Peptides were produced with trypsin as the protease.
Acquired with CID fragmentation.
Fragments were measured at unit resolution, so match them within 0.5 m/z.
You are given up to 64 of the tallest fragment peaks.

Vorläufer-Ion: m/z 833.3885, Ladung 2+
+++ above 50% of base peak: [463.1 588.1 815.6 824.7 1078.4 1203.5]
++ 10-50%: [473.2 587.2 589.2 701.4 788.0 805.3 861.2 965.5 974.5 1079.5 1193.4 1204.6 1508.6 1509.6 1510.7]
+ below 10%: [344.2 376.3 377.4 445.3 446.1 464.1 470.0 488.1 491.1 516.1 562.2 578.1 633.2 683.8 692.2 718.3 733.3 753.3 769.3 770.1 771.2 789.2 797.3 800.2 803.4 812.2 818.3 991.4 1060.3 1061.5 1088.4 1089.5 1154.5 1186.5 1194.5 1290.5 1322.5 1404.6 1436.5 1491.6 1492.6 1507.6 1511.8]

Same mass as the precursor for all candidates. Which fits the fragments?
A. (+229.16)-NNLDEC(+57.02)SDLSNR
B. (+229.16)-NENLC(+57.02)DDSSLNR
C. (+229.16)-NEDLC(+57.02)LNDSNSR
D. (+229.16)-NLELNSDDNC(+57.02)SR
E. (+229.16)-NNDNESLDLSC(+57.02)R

Answer: C
The b and y ions that match come to 7 for A, 7 for B, 20 for C, 4 for D and 3 for E.

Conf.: 0.99
Fragment annotation:
344.2  b(1)+
445.3  a(2)+
463.1  y(4)+
464.1  y(4)+ 13C
473.2  b(2)+
578.1  y(5)+
588.1  b(3)+
589.2  b(3)+ 13C
692.2  y(6)+
701.4  b(4)+
805.3  y(7)+
824.7  parent-H2O++
861.2  b(5)+
965.5  y(8)+
974.5  b(6)+
1061.5  y(9)-NH3+
1078.4  y(9)+
1079.5  y(9)+ 13C
1088.4  b(7)+
1089.5  b(7)+ 13C
1186.5  b(8)-NH3+
1193.4  y(10)+
1194.5  y(10)+ 13C
1203.5  b(8)+
1204.6  b(8)+ 13C
1290.5  b(9)+
1322.5  y(11)+
1404.6  b(10)+
1491.6  b(11)+
1492.6  b(11)+ 13C